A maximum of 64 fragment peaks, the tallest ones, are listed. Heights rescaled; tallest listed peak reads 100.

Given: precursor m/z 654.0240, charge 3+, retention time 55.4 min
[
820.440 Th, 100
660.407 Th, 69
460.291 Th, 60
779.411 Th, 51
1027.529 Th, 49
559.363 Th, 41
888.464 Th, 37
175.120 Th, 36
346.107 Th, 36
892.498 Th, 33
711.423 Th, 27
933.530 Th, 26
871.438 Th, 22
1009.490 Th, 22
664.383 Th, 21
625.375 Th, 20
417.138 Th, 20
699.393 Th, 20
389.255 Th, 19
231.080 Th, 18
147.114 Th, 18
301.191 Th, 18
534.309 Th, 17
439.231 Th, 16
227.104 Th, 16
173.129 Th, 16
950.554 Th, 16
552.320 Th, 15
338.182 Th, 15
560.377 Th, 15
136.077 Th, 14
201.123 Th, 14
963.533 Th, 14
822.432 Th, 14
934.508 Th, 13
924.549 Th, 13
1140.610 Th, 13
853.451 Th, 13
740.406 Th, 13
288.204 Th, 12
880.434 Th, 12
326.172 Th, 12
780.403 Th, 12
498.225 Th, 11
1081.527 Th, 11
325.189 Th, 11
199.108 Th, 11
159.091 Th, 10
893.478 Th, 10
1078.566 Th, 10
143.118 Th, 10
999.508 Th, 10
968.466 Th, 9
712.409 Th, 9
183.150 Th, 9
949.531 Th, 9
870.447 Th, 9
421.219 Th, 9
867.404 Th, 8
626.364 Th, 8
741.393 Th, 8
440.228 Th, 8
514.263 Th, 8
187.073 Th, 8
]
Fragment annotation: 175.120 [y1], 288.204 [y2], 389.255 [y3], 460.291 [y4], 559.363 [y5], 660.407 [y6], 820.440 [y7], 933.530 [y8], 201.123 [b2], 338.182 [b3], 439.231 [b4], 552.320 [b5], 699.393 [b6], 871.438 [b8], 1027.529 [b9], 514.263 [b9++], 1140.610 [b10], 893.478 [b16++], 421.219 [b4-H2O], 534.309 [b5-H2O], 173.129 [a2]
Candidate: SLHTLFGDK(+27.99)LC(+57.02)TVATLR, probability 90%
Formula: C86H142N24O26S
Monoisotopic mass: 1959.0248 Da
Matched intensity: 47%
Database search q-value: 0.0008
Protein: Albumin (ALB, P02768)
Organism: Homo sapiens

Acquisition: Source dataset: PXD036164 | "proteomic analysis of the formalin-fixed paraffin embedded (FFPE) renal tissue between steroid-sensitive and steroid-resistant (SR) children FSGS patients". Taxonomy: Homo sapiens. The sample: material: kidney biopsy, formalin-fixed paraffin-embedded; clinical group: focal segmental glomerulosclerosis (children). The digesting enzyme was trypsin. Spectra were recorded on Q Exactive HF using HCD fragmentation.